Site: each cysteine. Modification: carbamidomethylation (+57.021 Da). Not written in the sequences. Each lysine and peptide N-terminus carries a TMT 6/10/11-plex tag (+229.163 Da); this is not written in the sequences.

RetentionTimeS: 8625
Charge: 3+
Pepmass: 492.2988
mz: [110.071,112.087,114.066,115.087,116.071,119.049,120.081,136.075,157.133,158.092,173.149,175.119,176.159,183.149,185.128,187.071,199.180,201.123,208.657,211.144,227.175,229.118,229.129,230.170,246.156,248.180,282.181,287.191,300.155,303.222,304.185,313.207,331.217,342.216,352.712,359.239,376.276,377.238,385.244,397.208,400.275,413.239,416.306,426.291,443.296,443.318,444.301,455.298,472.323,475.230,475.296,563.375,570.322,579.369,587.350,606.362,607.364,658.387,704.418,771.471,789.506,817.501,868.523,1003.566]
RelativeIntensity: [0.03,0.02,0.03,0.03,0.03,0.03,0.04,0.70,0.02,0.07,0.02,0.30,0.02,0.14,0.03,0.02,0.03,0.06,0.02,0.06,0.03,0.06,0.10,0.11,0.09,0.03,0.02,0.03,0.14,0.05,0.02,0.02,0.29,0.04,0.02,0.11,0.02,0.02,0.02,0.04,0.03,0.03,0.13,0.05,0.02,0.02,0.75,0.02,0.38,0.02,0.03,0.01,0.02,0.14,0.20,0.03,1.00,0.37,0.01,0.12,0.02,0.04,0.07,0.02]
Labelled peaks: b3 = 607.364; b2 = 444.301; imm. Y = 136.075; y4 = 472.323; y6 = 658.387; y1 = 175.119; b1 = 331.217; y5 = 587.350; internal-PL-CO = 183.149; internal-LAD = 300.155; a3 = 579.369; a2 = 416.306; y7 = 771.471; y3 = 359.239; tag ion = 230.170; y2-NH3 = 229.129; y2 = 246.156; y8 = 868.523; y1-NH3 = 158.092; internal-PL = 211.144; internal-DL-CO = 201.123; internal-DL = 229.118; b2-H2O = 426.291; a1 = 303.222; internal-PLAD = 397.208; y3-NH3 = 342.216; b5 = 817.501; internal-LADL = 413.239; internal-LA = 185.128; internal-LL = 227.175; internal-LL-CO = 199.180; imm. R-NH3 = 112.087; y7-H2O²⁺ = 377.238; internal-AD = 187.071; internal-LA-CO = 157.133; internal-PLA = 282.181; b7 = 1003.566; a5 = 789.506; y4-NH3 = 455.298; y5-NH3 = 570.322; b4 = 704.418
Proposed peptide: TIYPLADLLAR
Confidence: high
Close rivals: -
Modifications: only the fixed ones | Molecular formula: C66[13C]4H116N15[15N]O18 | Error: -0.8 ppm | Taxon: Mus musculus | Residues whose order the peaks leave open: none

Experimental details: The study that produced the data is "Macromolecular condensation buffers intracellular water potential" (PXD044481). The sample is from Mus musculus. Experimental condition: material: primary lung fibroblasts; tmt channels: control, hypoosmotic, hyperosmotic, low temperature, high temperature (duplicates) mixed in one run. Protease: trypsin. Tandem mass spectra were obtained on Q Exactive by means of HCD fragmentation.